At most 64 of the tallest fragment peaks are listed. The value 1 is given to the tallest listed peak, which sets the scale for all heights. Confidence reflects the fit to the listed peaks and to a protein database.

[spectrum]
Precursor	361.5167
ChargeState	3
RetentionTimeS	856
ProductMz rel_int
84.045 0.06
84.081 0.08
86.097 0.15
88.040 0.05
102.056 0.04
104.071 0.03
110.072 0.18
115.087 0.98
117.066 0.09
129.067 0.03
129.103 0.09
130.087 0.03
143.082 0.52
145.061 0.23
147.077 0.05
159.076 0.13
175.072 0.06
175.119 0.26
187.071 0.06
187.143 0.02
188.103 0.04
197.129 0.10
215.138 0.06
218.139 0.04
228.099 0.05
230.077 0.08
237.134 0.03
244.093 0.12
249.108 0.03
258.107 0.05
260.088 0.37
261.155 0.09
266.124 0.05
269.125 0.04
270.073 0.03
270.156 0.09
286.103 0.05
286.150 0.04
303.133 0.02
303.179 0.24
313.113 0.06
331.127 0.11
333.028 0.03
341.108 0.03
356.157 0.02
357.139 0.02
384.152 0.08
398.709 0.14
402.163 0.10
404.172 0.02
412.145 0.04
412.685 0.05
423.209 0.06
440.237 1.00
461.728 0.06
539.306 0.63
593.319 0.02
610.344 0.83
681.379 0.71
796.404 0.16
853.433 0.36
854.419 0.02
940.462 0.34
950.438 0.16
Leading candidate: AASGDAAVHQR
Assignment confidence: high, 99%
Chemical formula: C43H71N17O16
Theoretical neutral mass: 1081.5265 Da
Precursor error: +1.7 ppm
Cleavages seen: 9 of 10
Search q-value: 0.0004
Source protein: Regulation of nuclear pre-mRNA domain-containing protein 1A (RPRD1A, Q96P16)
Location: 176-186
Neutral mass: 1081.528 Da
Peak annotations: 175.119 y1, 303.179 y2, 440.237 y3, 539.306 y4, 270.156 y4²⁺, 610.344 y5, 681.379 y6, 796.404 y7, 398.709 y7²⁺, 853.433 y8, 940.462 y9, 143.082 b2, 402.163 b5, 286.150 y2-NH3, 423.209 y3-NH3, 593.319 y5-NH3, 461.728 y9-H2O²⁺, 269.125 b4-H2O, 384.152 b5-H2O, 115.087 a2, 117.066 internal SG-CO, 145.061 internal SG, 159.076 internal AS, 187.071 internal DA, 237.134 internal VH, 244.093 internal GDA, 258.107 internal DAA, 260.088 internal SGD, 266.124 internal HQ, 331.127 internal ASGD, 84.045 imm(Q-NH3), 88.040 imm(D), 110.072 imm(H)

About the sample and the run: This one is from Homo sapiens. Sample details: extract: MHC class I immunoprecipitated peptides. The peptides were measured without protease digestion. The mass spectrometer was orbitrap.